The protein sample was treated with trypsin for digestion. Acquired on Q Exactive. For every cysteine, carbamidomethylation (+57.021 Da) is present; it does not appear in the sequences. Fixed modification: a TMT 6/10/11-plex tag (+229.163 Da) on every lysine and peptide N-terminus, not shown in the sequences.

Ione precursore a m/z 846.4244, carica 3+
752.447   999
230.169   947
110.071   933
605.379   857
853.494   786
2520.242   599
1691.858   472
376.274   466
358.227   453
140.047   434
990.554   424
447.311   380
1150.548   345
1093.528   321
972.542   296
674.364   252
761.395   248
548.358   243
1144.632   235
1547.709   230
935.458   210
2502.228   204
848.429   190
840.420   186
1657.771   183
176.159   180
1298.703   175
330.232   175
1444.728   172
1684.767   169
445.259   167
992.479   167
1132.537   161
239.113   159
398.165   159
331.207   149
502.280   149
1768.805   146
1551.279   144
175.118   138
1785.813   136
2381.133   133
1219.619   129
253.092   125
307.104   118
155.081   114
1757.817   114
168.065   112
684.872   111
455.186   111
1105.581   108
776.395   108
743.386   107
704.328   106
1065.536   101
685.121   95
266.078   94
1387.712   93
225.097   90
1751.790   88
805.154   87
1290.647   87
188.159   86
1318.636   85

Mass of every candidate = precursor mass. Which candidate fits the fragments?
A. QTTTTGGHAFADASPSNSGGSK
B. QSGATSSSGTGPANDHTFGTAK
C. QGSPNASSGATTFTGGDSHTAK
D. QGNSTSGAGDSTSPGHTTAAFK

Answer: B, QSGATSSSGTGPANDHTFGTAK.

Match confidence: 0.99
Ions assigned: 752.45 -> y5 | 230.17 -> tag ion | 110.07 -> Imm-H | 605.38 -> y4 | 853.49 -> y6 | 376.27 -> y1 | 358.23 -> b1 | 990.55 -> y7 | 447.31 -> y2 | 1150.55 -> b11 | 1093.53 -> b10 | 972.54 -> y7-H2O | 674.36 -> b5 | 761.40 -> b6 | 548.36 -> y3 | 1547.71 -> b15 | 935.46 -> b8 | 848.43 -> b7 | 840.42 -> precursor-H2O(3+) | 330.23 -> a1 | 1444.73 -> y12 | 1684.77 -> b16 | 445.26 -> b2 | 992.48 -> b9 | 1132.54 -> b11-H2O | 239.11 -> HT internal | 398.17 -> PAND internal | 502.28 -> b3 | 1785.81 -> b17 | 1219.62 -> y9 | 253.09 -> DH internal | 155.08 -> GP internal | 1757.82 -> a17 | 1105.58 -> y8 | 743.39 -> b6-H2O | 1065.54 -> a10 | 1387.71 -> y11 | 225.10 -> DH-CO internal | 1290.65 -> y10 | 1318.64 -> b13